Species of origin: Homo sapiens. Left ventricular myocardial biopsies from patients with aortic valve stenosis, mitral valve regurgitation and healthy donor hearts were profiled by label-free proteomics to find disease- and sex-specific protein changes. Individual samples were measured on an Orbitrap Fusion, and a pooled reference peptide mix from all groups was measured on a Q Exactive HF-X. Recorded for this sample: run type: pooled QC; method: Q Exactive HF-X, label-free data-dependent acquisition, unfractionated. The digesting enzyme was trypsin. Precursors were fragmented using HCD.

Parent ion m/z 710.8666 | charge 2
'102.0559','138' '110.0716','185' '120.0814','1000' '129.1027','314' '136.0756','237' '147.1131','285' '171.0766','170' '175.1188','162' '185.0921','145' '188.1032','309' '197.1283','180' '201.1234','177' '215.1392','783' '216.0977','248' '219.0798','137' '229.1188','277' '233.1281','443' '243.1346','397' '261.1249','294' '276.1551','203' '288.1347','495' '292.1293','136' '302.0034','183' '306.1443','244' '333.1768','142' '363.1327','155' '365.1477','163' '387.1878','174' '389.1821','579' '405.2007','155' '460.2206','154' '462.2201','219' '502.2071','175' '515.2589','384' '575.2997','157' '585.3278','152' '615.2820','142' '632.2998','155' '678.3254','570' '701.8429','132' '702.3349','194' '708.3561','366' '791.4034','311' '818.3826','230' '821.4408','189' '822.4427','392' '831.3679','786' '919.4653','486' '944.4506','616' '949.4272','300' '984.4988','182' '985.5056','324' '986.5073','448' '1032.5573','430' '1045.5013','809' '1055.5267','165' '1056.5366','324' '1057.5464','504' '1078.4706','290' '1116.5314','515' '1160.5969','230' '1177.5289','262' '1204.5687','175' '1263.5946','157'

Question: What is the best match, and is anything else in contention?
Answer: PYQLQIYPNER
Estimated confidence: firm

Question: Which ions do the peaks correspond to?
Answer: {"389.1821": "b3", "678.3254": "y5", "919.4653": "y7", "986.5073": "b8-NH3", "233.1281": "a2", "1032.5573": "y8", "515.2589": "y4", "985.5056": "b8-H2O", "791.4034": "y6", "261.1249": "b2", "136.0756": "Imm-Y", "1160.5969": "y9", "175.1188": "y1", "102.0559": "Imm-E"}

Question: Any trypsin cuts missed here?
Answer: None.

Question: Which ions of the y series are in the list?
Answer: y1, y4, y5, y6, y7, y8 and y9.

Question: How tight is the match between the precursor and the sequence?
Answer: Calculated m/z 710.8646 implies an error of +2.8 ppm.

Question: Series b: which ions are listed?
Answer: b2 and b3.